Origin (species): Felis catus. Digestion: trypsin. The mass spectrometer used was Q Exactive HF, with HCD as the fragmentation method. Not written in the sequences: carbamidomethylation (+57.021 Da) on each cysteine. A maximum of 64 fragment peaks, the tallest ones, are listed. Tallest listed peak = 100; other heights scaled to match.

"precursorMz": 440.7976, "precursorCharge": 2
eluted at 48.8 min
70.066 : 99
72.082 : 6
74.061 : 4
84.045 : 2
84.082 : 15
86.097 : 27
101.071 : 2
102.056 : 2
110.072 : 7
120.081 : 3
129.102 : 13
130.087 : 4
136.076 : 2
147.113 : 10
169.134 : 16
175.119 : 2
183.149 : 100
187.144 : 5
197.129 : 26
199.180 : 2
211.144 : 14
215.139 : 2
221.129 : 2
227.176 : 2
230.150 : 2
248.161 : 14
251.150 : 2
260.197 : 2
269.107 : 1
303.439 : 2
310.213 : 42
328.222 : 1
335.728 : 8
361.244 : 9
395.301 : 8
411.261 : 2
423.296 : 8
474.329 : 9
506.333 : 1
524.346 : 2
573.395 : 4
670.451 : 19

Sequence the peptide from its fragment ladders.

The neutral mass of the precursor (m/z 440.7976, 2+) is 879.581 Da.

y series (read from the C-terminus; start 19.018, water plus a proton):
y1 147.113: +128.095 = K
y2 248.161: +101.048 = T
y3 361.244: +113.083 = L/I
y4 474.329: +113.085 = L/I
y5 573.395: +99.066 = V
y6 670.451: +97.056 = P
The whole peptide (MH+) lies 210.14 above the last y ion, matching perhaps L/I + P (order unknown)

Reading, N- to C-terminus: (210.14 Da)PVLLTK (unresolved stretches are given as masses). Each L may be isoleucine.

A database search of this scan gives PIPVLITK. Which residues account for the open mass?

Gap 210.14 -> PI (210.137)
The whole peptide comes to 879.579 Da, against 879.581 measured.

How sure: 0.99
Fragment ions:
147.113 → y1
248.161 → y2
361.244 → y3
474.329 → y4
573.395 → y5
670.451 → y6
335.728 → y6(2+)
211.144 → b2
129.102 → y1-18
130.087 → y1-17
230.150 → y2-18
183.149 → a2
169.134 → internal-PV-28
187.144 → internal-IT-28
197.129 → internal-PV
199.180 → internal-LI-28
215.139 → internal-IT
227.176 → internal-LI
310.213 → internal-IPV
328.222 → internal-LIT
423.296 → internal-IPVL
524.346 → internal-PVLIT
70.066 → imm(P)
72.082 → imm(V)
74.061 → imm(T)
84.082 → imm(K-17)
86.097 → imm(L/I)